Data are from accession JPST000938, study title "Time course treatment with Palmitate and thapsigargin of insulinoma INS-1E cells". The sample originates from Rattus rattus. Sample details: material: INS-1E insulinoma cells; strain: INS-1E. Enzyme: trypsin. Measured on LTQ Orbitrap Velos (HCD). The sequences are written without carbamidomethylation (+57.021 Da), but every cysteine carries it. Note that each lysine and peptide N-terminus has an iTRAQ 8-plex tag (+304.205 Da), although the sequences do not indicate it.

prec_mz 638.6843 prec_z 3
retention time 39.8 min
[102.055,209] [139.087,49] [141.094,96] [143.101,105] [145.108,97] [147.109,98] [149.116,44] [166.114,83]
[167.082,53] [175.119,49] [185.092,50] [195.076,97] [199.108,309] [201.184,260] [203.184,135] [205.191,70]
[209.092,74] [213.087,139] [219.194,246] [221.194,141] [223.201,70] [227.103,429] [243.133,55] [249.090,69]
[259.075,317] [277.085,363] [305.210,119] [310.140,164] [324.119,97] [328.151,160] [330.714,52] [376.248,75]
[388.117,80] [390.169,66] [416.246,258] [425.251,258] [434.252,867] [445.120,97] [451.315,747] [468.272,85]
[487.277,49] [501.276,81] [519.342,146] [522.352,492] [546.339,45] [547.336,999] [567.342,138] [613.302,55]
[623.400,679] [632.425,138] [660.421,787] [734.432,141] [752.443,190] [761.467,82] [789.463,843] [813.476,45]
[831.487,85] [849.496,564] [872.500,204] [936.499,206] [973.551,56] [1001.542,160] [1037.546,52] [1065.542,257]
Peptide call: ELLEM[Oxidation]EPETAK (high)
PTMs: oxidation on M5 | Elemental formula: C69[13C]14H140N18[15N]2O28S | Share of listed intensity explained: 79% | Bond coverage: 10 of 10 | Precursor neutral mass: 1913.031 Da
Peaks accounted for: 102.055 E immonium, 199.108 internal EP-CO, 209.092 internal EP-H2O, 227.103 internal EP, 243.133 internal LE, 249.090 internal EM[Oxidation]-CO, 259.075 internal EM[Oxidation]-H2O, 277.085 internal EM[Oxidation], 305.210 whole tag, 310.140 internal PET-H2O, 328.151 internal PET, 390.169 internal LEM[Oxidation], 416.246 y5-H2O^2, 425.251 y5^2, 434.252 b1, 451.315 y1, 519.342 a2, 522.352 y2, 547.336 b2, 623.400 y3, 632.425 a3, 660.421 b3, 734.432 y4-H2O, 752.443 y4, 761.467 a4, 789.463 b4, 831.487 y5-H2O, 849.496 y5, 872.500 b5-CH4SO, 936.499 b5, 1001.542 b6-CH4SO, 1037.546 a6, 1065.542 b6